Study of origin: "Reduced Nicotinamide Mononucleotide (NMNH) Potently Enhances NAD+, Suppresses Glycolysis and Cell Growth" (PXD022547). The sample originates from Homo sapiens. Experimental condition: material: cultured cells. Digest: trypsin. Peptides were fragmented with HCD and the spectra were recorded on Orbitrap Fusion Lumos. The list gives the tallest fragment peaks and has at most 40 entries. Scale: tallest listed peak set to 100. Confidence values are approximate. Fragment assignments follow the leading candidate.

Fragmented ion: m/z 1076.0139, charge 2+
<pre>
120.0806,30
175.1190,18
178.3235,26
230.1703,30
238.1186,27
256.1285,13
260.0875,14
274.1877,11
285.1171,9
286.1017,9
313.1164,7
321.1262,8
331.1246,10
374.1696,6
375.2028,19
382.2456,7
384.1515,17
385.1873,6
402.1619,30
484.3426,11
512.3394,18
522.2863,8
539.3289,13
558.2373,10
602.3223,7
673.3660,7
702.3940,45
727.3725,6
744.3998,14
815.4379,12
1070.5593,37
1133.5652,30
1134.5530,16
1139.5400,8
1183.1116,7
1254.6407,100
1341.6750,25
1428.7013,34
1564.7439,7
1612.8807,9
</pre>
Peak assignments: y1+ +R 175.1190, y2+ +V 274.1877, y5+ +AQE 602.3223, y6+ +A 673.3660, y7+ +A 744.3998, y8+ +A 815.4379, y11+ +PSA 1070.5593, y13+ +PS 1254.6407, y14+ +S 1341.6750, y15+ +S 1428.7013, b2+ +[Acetyl]-MF 321.1262, y7-NH3+ 727.3725, b5-H2O+ 558.2373, PTG-H2O internal 238.1186, PTG internal 256.1285, imm(F) 120.0806
What it could be:
1) [Acetyl]-MFPTGFSSPSPSAAAAAQEVR, 99%
Calculated monoisotopic mass: 2150.0103 Da; Precursor mass error: +1.4 ppm; Intensity explained: 50%; Cleavages seen: 11 of 20; Taxon: Homo sapiens; Observed mass: 2150.013 Da